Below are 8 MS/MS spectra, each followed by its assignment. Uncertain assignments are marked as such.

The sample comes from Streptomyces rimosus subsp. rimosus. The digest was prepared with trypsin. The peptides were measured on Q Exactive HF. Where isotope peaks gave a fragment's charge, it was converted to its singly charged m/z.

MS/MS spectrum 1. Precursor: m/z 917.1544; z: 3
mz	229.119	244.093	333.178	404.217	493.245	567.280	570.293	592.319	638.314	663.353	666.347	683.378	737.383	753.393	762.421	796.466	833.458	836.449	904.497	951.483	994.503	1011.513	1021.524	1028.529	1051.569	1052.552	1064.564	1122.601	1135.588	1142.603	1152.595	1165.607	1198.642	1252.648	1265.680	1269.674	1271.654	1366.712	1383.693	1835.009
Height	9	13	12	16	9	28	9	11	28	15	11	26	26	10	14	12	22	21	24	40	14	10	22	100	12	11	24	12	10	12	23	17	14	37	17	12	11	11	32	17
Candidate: EEIVAGLAEIVNEIAGIPAEDVQLEK (confidence 0.60)
Ions assigned:
mz,ion
1028.529,y9
1198.642,y11
1269.674,y12
1011.513,y9-NH3
1252.648,y12-NH3
683.378,y13-NH3²⁺

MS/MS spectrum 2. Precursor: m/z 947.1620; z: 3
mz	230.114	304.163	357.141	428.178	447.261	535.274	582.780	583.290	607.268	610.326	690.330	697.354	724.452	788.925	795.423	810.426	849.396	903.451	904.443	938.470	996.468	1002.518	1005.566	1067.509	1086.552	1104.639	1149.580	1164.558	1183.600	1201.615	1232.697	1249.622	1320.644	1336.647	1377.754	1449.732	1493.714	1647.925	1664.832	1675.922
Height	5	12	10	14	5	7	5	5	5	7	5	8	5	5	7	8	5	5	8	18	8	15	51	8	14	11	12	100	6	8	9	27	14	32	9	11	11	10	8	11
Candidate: GLGGAVIRPGLEAADAAGVPAFLETSDER (confidence 0.90)
Modifications: none | Monoisotopic mass: 2838.4512 Da | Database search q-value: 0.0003 | Residues the ladder does not order: G1-R8, P9-D15, L23-E24, T25-D27, E28-R29
Ions assigned:
mz,ion
304.163,y2
607.268,y5
849.396,y7
996.468,y8
1067.509,y9
1164.558,y10
582.780,y10²⁺
1320.644,y12
724.452,b8
1377.754,b15
788.925,b18²⁺
1675.922,b19
1647.925,a19

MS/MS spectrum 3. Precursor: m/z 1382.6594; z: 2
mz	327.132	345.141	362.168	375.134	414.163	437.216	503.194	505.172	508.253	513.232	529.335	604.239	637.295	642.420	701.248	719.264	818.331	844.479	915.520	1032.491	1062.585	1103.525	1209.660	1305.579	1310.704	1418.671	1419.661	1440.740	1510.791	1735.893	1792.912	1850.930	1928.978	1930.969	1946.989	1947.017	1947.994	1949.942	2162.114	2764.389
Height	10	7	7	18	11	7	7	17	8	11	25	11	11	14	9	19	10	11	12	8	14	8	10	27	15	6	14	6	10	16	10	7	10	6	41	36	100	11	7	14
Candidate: DTQC(cam)VDVPGGPQAETFFASDLPTALK (confidence 0.99)
Modifications: carbamidomethylation on C4 | Monoisotopic mass: 2763.3062 Da | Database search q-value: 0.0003 | Residues the ladder does not order: D1-Q3, P8-G9, P11-Q12, A13-E14, S19-D20, P22-K26
Ions assigned:
mz,ion
529.335,y5
642.420,y6
844.479,y8
915.520,y9
1062.585,y10
1209.660,y11
1310.704,y12
1510.791,y14
1735.893,y16
1792.912,y17
1946.989,y19
345.141,b3
505.172,b4
604.239,b5
719.264,b6
818.331,b7
1928.978,y19-H2O
327.132,b3-H2O
375.134,C(cam)VD internal
437.216,PGGPQ internal
503.194,QC(cam)VD internal
508.253,PGGPQA internal

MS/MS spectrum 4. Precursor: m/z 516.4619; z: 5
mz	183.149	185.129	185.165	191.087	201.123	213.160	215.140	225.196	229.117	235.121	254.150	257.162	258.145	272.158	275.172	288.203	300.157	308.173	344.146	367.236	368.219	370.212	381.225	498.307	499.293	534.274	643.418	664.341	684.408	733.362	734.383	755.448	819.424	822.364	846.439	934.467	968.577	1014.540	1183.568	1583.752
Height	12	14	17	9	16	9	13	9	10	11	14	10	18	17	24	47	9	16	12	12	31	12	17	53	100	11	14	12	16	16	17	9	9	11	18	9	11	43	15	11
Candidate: ALGLHLDQFAETVHEAAAGHEPHK (confidence 0.60)
Ions assigned:
mz,ion
381.225,y3
1183.568,y11
1583.752,y15
185.129,b2
733.362,b21³⁺

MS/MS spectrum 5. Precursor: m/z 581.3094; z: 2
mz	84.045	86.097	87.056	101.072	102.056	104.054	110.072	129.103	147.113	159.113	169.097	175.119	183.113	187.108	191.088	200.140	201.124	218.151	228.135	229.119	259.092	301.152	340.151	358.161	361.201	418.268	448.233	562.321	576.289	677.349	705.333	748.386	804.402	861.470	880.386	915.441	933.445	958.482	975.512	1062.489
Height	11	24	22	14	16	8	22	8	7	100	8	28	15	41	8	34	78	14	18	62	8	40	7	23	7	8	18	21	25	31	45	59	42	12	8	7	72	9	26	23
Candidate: SVNLADGSSIAK (confidence 0.99)
Modifications: none | Monoisotopic mass: 1160.6037 Da | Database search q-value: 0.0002 | Residues the ladder does not order: S1-V2, G7-S8, S9-I10
Ions assigned:
mz,ion
147.113,y1
218.151,y2
418.268,y4
562.321,y6
677.349,y7
748.386,y8
861.470,y9
975.512,y10
187.108,b2
301.152,b3
129.103,y1-H2O
200.140,y2-H2O
201.124,y2-NH3
958.482,y10-NH3
169.097,b2-H2O
159.113,a2
228.135,NL internal
86.097,L/I immonium
87.056,N immonium

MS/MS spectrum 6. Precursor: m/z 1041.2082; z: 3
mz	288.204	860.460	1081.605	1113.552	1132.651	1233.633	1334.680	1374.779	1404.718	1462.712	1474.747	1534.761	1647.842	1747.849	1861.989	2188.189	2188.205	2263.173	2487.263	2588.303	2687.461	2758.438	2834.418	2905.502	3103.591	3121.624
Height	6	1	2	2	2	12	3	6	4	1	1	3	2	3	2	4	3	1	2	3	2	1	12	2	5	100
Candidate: AQFGLTSNDIGRPFQDLEISYRPVELR (confidence 0.60)
Ions assigned:
mz,ion
288.204,y2
1132.651,y9
1374.779,y11
1861.989,y15
2188.189,y18
1747.849,b16
2834.418,b25
2487.263,y21-NH3
2758.438,y24-NH3
2905.502,y25-NH3
2588.303,b23-H2O
3121.624,precursor

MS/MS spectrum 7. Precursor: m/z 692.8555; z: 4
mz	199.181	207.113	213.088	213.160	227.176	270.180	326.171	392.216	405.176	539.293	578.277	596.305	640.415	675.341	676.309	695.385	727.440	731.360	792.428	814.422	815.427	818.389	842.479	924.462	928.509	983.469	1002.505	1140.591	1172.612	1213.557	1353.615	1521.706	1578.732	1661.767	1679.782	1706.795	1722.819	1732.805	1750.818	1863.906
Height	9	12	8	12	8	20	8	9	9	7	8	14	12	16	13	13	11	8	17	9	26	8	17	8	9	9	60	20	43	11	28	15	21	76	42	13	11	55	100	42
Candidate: GEFAVHDARPDGTPAGTALLVPGFTGSK (confidence 0.90)
Modifications: none | Monoisotopic mass: 2767.3929 Da | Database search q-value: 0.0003 | Residues the ladder does not order: G1-A4, V5-R9, P10-T13, P14-A15, V21-P22, G23-F24, T25-K28
Ions assigned:
mz,ion
392.216,y4
596.305,y6
792.428,y8
405.176,b4
983.469,b9
1353.615,b13
1521.706,b15
1578.732,b16
1679.782,b17
1750.818,b18
1863.906,b19
675.341,y7-H2O
1661.767,b17-H2O
1732.805,b18-H2O
1722.819,a18
199.181,LL-CO internal
213.088,PD internal
213.160,LV internal
227.176,LL internal

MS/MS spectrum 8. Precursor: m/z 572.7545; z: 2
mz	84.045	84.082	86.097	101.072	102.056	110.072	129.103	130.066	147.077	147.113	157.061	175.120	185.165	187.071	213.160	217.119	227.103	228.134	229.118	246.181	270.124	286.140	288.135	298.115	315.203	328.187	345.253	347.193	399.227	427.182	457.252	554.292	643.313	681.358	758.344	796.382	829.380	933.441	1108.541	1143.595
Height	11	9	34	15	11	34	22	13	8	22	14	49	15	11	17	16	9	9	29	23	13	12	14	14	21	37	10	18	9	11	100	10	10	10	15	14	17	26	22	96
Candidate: EWADADPANR (confidence 0.99)
Modifications: none | Monoisotopic mass: 1143.4945 Da | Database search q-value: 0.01 | Residues the ladder does not order: E1-W2, A5-D6, P7-N9
Ions assigned:
mz,ion
175.120,y1
457.252,y4
643.313,y6
758.344,y7
829.380,y8
102.056,a1
288.135,a2
84.045,E-H2O immonium